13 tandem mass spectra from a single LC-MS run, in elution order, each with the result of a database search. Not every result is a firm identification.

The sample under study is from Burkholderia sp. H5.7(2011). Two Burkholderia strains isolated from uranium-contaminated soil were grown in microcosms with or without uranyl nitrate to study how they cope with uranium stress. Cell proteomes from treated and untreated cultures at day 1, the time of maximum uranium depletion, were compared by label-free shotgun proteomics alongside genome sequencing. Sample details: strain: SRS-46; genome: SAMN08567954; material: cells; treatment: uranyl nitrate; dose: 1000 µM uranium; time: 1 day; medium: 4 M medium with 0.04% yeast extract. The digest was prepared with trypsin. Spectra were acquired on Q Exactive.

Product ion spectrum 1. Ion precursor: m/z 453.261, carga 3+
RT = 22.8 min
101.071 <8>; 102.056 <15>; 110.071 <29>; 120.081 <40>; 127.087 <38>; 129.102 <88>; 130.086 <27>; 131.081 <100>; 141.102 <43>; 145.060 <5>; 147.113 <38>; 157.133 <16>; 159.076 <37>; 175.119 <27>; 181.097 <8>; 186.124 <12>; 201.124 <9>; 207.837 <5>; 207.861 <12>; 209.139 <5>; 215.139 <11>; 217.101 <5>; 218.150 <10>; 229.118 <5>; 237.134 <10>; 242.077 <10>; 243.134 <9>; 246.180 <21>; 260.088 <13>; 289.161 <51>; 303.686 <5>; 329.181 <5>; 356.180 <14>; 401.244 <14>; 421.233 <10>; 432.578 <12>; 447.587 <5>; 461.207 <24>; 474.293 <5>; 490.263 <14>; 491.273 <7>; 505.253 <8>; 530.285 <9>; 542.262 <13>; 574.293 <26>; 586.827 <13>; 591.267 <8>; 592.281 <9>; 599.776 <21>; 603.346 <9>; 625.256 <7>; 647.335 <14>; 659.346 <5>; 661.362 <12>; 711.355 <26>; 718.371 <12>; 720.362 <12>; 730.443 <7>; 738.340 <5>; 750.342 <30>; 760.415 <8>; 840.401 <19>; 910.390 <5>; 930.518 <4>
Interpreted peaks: 147.113 y1 | 246.180 y2 | 474.293 y4 | 730.443 y7 | 401.244 y8^2 | 930.518 y9 | 530.285 y10^2 | 586.827 y11^2 | 186.124 b1 | 129.102 y1-18 | 130.086 y1-17 | 141.102 b2-18^2 | 447.587 prec-17^3 | 102.056 E immonium
Hits:
  (+57.02)-KLEEAGAKVEVK (confidence 0.45)
  K(+57.02)LEEAGAKVEVK (confidence 0.45)

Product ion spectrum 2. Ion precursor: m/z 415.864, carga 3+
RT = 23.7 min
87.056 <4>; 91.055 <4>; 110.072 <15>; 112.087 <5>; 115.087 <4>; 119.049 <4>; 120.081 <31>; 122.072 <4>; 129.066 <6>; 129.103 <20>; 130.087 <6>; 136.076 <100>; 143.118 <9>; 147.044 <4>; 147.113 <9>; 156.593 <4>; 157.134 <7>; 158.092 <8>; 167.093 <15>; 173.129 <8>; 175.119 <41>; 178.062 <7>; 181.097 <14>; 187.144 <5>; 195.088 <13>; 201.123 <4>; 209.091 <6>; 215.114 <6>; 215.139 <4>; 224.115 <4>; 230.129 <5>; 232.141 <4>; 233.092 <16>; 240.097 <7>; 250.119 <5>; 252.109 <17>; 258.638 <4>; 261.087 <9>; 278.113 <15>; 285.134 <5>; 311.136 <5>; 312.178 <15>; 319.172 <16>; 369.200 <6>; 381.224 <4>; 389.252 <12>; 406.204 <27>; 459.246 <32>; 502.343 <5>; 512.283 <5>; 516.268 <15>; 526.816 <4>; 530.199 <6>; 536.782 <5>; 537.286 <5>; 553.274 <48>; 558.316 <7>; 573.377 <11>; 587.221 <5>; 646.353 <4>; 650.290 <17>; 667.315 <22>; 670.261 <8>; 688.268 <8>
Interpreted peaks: nothing assigned
Hits: not identified

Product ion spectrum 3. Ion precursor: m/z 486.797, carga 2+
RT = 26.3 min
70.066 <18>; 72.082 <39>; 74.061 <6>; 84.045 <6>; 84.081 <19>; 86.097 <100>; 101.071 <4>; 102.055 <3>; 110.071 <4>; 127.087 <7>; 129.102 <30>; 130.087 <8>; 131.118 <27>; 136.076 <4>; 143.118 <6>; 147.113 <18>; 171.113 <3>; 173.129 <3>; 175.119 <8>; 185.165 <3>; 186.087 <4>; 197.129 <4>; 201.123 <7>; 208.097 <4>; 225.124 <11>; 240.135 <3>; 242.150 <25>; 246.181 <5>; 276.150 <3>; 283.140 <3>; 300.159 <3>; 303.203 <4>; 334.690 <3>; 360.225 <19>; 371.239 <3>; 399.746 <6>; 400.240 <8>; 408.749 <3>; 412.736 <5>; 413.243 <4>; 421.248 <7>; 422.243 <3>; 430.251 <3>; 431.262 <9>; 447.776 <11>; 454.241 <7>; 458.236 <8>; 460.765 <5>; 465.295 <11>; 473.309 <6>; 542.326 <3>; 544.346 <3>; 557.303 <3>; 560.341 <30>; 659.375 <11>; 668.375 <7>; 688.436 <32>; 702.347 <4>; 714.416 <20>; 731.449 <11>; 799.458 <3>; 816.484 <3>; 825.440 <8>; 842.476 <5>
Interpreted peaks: 147.113 y1 | 246.181 y2 | 303.203 y3 | 360.225 y4 | 473.309 y5 | 560.341 y6 | 731.449 y7 | 430.251 y8^2 | 242.150 b2 | 129.102 y1-18 | 130.087 y1-17 | 542.326 y6-18 | 714.416 y7-17 | 842.476 y8-17 | 421.248 y8-18^2 | 225.124 b2-17 | 143.118 internal IG-28 | 171.113 internal IG | 173.129 internal SI-28 | 201.123 internal SI | 72.082 V immonium | 84.045 Q-17 immonium | 84.081 K-17 immonium | 86.097 L/I immonium | 101.071 Q immonium
Hits:
  LQK(+43.01)SIGGVK (confidence 0.90)
Modifications: carbamylation on K3
Monoisotopic mass: 971.5764 Da
Cleavages seen: 8 of 8
Order not fixed by the main ion series: none

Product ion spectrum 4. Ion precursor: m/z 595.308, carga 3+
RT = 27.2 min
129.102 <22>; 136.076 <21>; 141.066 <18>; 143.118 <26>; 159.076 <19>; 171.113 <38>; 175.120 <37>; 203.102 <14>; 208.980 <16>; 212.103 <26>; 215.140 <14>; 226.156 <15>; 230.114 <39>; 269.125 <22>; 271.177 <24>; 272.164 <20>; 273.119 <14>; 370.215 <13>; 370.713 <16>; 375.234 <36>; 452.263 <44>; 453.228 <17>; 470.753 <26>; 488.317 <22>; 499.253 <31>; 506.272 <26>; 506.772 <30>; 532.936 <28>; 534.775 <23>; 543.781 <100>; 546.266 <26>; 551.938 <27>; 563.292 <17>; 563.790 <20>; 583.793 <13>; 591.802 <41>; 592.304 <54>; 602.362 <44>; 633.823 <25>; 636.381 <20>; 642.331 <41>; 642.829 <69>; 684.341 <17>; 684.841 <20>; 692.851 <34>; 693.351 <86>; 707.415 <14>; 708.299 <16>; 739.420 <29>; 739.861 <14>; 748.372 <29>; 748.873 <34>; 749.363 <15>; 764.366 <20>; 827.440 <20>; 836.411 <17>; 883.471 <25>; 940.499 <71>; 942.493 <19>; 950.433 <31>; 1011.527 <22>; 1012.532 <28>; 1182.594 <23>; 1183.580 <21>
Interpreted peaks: nothing assigned
Hits: none found

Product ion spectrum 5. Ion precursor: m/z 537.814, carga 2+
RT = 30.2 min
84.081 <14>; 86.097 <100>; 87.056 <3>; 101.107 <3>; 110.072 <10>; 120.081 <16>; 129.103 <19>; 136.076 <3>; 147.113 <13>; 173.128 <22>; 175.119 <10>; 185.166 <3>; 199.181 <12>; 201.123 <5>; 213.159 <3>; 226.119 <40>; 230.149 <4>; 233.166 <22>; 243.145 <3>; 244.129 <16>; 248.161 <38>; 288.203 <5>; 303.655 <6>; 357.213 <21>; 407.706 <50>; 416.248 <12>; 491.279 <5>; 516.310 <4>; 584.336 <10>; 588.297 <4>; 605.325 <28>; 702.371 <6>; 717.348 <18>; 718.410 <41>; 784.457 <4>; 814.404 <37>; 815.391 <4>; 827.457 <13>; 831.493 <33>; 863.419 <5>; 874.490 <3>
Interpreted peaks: 147.113 y1 | 248.161 y2 | 491.279 y4 | 605.325 y5 | 718.410 y6 | 831.493 y7 | 416.248 y7^2 | 244.129 b2 | 357.213 b3 | 584.336 b5 | 827.457 b7 | 129.103 y1-18 | 230.149 y2-18 | 588.297 y5-17 | 226.119 b2-18 | 243.145 internal NK | 84.081 K-17 immonium | 86.097 L/I immonium | 87.056 N immonium | 101.107 K immonium
Hits:
  (+43.01)-SILINKDTK (confidence 0.90)
Modifications: carbamylation on the N-terminus
Monoisotopic mass: 1073.6081 Da
Cleavages seen: 6 of 8
Order not fixed by the main ion series: S1-I2, K6-D7

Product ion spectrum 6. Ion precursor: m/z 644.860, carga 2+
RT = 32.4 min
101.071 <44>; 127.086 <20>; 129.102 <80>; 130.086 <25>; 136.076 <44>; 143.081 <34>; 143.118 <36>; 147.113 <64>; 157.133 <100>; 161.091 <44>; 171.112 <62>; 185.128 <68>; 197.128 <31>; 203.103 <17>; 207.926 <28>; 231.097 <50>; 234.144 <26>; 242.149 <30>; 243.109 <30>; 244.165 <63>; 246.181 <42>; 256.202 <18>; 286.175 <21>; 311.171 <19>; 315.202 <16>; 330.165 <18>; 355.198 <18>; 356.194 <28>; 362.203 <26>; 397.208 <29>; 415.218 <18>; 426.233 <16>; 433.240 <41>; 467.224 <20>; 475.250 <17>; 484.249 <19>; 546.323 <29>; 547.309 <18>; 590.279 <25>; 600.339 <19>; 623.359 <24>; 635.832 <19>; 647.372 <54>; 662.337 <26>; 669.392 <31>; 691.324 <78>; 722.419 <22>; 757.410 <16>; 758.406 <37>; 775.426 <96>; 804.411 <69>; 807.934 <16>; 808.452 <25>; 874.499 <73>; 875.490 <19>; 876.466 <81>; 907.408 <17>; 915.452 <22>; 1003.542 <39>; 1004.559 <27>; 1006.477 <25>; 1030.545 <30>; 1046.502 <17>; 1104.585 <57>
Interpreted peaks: 147.113 y1 | 547.309 y5 | 662.337 y6 | 775.426 y7 | 876.466 y8 | 143.081 b2 | 242.149 b3 | 129.102 y1-18 | 130.086 y1-17 | 757.410 y7-18 | 1030.545 y9-17 | 600.339 y11-18^2 | 286.175 internal TIA | 330.165 internal TID
Hits:
  AAVK(+43.01)TIDTIADK (confidence 0.90)
Modifications: carbamylation on K4
Monoisotopic mass: 1287.7034 Da
Cleavages seen: 7 of 11
Order not fixed by the main ion series: T8-D11

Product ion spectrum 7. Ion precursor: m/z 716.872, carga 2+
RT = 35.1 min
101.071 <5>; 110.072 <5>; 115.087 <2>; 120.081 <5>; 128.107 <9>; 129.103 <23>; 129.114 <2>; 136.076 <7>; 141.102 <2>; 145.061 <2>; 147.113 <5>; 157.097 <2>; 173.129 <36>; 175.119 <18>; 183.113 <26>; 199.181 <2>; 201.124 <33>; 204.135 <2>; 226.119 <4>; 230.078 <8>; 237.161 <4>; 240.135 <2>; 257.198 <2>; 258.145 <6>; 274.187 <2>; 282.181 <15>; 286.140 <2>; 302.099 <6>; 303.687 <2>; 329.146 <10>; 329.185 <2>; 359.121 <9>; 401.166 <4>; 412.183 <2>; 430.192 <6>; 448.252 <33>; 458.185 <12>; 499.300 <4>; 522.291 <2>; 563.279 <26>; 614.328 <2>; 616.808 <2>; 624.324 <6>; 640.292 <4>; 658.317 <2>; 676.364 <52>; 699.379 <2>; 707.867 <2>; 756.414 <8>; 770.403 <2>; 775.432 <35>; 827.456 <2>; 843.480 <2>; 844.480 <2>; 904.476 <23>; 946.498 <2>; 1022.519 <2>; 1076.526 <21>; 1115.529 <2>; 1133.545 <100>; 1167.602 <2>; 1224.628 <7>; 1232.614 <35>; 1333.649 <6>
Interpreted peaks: 175.119 y1 | 274.187 y2 | 448.252 y4 | 563.279 y5 | 676.364 y6 | 775.432 y7 | 904.476 y8 | 1076.526 y9 | 1133.545 y10 | 1232.614 y11 | 616.808 y11^2 | 201.124 b2 | 1115.529 y10-18 | 183.113 b2-18 | 282.181 b3-18 | 640.292 b6-18 | 173.129 a2 | 707.867 prec-18^2 | 129.103 internal VG-28 | 157.097 internal VG | 230.078 internal GD(+57.02) | 240.135 internal TVG-18 | 258.145 internal TVG | 302.099 internal D(+57.02)E | 329.146 internal VGD(+57.02) | 359.121 internal GD(+57.02)E | 401.166 internal D(+57.02)EV | 430.192 internal TVGD(+57.02) | 129.114 R immonium
Hits:
  VTVGD(+57.02)EVLDSSVR (confidence 0.75)

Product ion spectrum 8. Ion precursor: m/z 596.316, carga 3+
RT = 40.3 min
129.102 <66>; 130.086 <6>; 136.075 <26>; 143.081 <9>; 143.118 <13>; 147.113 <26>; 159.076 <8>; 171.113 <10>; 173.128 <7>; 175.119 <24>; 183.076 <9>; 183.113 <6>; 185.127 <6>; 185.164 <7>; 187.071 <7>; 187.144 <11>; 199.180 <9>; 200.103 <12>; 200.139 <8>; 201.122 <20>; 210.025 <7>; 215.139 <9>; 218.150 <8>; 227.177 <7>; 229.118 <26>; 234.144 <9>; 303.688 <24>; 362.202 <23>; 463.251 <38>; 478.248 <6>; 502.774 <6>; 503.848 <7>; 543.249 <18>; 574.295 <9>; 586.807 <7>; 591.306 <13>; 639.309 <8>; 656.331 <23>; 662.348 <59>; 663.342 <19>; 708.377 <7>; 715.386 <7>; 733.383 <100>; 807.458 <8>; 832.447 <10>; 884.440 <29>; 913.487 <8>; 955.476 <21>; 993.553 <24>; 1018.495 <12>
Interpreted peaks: 147.113 y1 | 234.144 y2 | 362.202 y4 | 463.251 y5 | 591.306 y6 | 662.348 y7 | 733.383 y8 | 832.447 y9 | 543.249 b4 | 656.331 b5 | 884.440 b7 | 955.476 b8 | 478.248 b8^2 | 129.102 y1-18 | 130.086 y1-17 | 715.386 y8-18 | 639.309 b5-17 | 143.081 internal AA | 143.118 internal AV-28 | 159.076 internal TG | 171.113 internal AV | 187.071 internal DA | 199.180 internal LI-28 | 200.103 internal AQ | 201.122 internal ID-28 | 227.177 internal LI | 229.118 internal ID
Hits:
  (+43.01)-NKQELIDAVAAQTGASK (confidence 0.60)
  NK(+43.01)QELIDAVAAQTGASK (confidence 0.20)
From protein: Bacterial DNA-binding family protein (hupB, A0A081V8L5)
Position in protein: 2-18

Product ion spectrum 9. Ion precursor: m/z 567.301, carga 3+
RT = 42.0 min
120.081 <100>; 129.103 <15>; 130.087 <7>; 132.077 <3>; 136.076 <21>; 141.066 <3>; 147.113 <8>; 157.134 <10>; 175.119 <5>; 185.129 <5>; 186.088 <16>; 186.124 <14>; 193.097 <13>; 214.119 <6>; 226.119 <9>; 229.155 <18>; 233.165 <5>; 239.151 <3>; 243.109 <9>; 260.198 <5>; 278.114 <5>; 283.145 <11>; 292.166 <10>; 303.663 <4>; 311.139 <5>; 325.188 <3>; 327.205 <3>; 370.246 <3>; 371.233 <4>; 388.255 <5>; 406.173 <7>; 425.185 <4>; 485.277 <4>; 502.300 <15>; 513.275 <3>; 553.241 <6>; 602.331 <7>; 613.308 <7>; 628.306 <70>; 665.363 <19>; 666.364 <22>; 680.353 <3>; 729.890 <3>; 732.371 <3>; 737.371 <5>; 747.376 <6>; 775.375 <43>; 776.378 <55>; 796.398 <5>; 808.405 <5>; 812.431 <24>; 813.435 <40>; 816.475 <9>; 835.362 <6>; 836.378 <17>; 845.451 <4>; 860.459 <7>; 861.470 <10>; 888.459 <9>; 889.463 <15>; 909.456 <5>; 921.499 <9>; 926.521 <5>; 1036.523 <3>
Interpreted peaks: 147.113 y1 | 260.198 y2 | 388.255 y3 | 502.300 y4 | 665.363 y5 | 812.431 y6 | 513.275 b5 | 628.306 b6 | 775.375 b7 | 888.459 b8 | 129.103 y1-18 | 130.087 y1-17 | 370.246 y3-18 | 371.233 y3-17 | 485.277 y4-17 | 239.151 b2-17 | 747.376 a7 | 860.459 a8 | 243.109 internal NQ | 278.114 internal YN | 283.145 internal FY-28 | 311.139 internal FY | 406.173 internal YNQ | 425.185 internal FYN | 553.241 internal FYNQ | 120.081 F immonium | 136.076 Y immonium
Hits:
  VRGD(+14.02)ADFIFYNQLK (confidence 0.65)
  VRGDAD(+14.02)FIFYNQLK (confidence 0.15)
  VR(+14.02)GDADFIFYNQLK (confidence 0.05)

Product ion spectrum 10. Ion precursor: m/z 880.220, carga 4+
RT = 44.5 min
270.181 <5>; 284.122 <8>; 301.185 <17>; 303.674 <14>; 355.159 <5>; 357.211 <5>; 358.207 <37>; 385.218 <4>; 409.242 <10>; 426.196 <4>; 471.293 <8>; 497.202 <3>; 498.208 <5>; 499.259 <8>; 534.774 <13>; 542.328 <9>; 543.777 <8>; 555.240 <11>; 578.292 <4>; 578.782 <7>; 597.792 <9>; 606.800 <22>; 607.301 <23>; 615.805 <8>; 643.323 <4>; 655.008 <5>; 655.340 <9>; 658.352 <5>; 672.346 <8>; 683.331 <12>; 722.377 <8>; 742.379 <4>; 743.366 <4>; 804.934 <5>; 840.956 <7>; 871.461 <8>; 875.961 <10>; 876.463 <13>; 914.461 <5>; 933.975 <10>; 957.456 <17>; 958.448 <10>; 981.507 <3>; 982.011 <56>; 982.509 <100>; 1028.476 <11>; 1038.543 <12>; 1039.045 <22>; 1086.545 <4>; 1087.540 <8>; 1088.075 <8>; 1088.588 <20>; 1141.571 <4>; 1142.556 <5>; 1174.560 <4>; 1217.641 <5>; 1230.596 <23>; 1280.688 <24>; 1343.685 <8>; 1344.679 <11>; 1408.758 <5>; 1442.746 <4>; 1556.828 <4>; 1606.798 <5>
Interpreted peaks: 301.185 y3 | 358.207 y4 | 471.293 y5 | 542.328 y6 | 1280.688 y13 | 1408.758 y14 | 804.934 y16^2 | 875.961 y18^2 | 982.011 y20^2 | 655.008 y20^3 | 1038.543 y21^2 | 1088.075 y22^2 | 385.218 b3 | 743.366 b6 | 914.461 b7 | 1086.545 b9 | 543.777 b9^2 | 1230.596 b11 | 615.805 b11^2 | 1343.685 b12 | 672.346 b12^2 | 1442.746 b13 | 499.259 b8-18^2 | 534.774 b9-18^2 | 578.292 b10-18^2 | 578.782 b10-17^2 | 606.800 b11-18^2 | 607.301 b11-17^2 | 982.509 b19-17^2 | 270.181 internal GIV | 284.122 internal PDA | 355.159 internal PDAA | 357.211 internal SGIV | 426.196 internal PDAAA | 555.240 internal PDAAAE | 655.340 y20^3+i | 876.463 y18^2+i | 1039.045 y21^2+i | 1344.679 b12+i
Hits:
  RLDQETK(+43.01)TASGIVIPDAAAEKPDQGEVLAIGPGK (confidence 0.40)

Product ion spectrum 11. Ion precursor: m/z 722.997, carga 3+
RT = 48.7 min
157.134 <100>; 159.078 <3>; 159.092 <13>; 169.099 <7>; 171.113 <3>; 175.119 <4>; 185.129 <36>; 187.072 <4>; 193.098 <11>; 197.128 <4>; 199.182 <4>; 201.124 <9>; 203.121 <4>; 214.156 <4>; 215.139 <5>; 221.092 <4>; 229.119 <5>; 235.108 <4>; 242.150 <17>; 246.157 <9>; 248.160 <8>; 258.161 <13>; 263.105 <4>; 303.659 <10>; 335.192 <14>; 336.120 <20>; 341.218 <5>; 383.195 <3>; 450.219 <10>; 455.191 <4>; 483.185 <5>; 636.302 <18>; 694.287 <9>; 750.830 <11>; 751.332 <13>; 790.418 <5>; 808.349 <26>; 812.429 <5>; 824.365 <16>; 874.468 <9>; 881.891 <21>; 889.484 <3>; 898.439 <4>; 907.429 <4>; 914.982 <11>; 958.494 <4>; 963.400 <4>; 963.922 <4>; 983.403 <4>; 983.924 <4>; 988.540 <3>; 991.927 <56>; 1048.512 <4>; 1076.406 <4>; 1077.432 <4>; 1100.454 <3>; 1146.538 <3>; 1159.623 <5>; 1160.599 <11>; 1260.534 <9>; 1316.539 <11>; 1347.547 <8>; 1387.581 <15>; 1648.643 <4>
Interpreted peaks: 248.160 y2 | 335.192 y3 | 450.219 y4 | 636.302 y5 | 751.332 y6 | 808.349 y7 | 907.429 y8 | 1316.539 y12 | 1387.581 y13 | 694.287 y13^2 | 750.830 y14^2 | 824.365 y15^2 | 881.891 y16^2 | 963.400 y17^2 | 991.927 y18^2 | 185.129 b2 | 242.150 b3 | 1260.534 b12 | 159.092 y3-18^2 | 983.403 y18-17^2 | 157.134 a2 | 214.156 a3 | 159.078 internal AS | 171.113 internal LG | 193.098 internal GY-28 | 221.092 internal GY | 235.108 internal DF-28 | 263.105 internal DF | 336.120 internal GYD | 483.185 internal GYDF
Hits:
  ALGYDFIASEGNVGDWDSTK plus a sodium ion in place of a proton (+21.982 Da), site not determined (confidence 0.90)

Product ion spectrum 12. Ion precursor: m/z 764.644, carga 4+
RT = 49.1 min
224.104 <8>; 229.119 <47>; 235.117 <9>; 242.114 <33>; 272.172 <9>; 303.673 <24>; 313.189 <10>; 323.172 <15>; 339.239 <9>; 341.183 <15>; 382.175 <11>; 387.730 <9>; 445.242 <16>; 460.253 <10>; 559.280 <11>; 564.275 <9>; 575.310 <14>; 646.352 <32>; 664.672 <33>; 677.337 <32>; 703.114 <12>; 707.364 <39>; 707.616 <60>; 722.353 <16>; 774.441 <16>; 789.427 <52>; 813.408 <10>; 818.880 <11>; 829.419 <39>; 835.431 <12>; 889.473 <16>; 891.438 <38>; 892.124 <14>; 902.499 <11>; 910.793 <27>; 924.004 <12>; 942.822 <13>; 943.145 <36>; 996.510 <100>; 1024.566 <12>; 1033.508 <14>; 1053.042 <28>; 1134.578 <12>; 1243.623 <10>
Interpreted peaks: 575.310 y5 | 646.352 y6 | 774.441 y7 | 387.730 y7^2 | 889.473 y8 | 445.242 y8^2 | 677.337 y12^2 | 891.438 y16^2 | 996.510 y18^2 | 664.672 y18^3 | 1053.042 y19^2 | 1134.578 y20^2 | 1243.623 y22^2 | 829.419 y22^3 | 942.822 y26^3 | 707.364 y26^4 | 229.119 b2 | 818.880 y15-17^2 | 224.104 internal PGS-18 | 242.114 internal PGS | 339.239 internal PIK | 341.183 internal PGSV | 382.175 internal FAY | 707.616 y26^4+i
Hits:
  VEPGSVFAYLPIKQGDTFTDDKASEAIR at M+1 (confidence 0.90)
Modifications: none
Monoisotopic mass: 3053.5346 Da
Cleavages seen: 11 of 27
From protein: Outer membrane protein assembly factor BamA (bamA, A0A102YC46)
Position in protein: 44-71
Order not fixed by the main ion series: V1-E2, P3-V6, F7-A8, P11-I12, K13-D16, T17-D20, S24-R28

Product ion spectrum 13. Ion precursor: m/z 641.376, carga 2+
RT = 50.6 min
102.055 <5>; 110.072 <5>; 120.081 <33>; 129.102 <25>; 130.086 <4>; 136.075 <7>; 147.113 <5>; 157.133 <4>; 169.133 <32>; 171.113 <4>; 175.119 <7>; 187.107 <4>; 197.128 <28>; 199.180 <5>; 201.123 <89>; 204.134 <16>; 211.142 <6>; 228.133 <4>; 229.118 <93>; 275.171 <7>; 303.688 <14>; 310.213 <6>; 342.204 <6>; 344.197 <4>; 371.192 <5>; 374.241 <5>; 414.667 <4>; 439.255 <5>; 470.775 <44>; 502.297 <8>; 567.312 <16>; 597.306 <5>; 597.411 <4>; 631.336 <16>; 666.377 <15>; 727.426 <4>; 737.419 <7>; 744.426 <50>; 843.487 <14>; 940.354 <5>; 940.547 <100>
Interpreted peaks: nothing assigned
Hits: unknown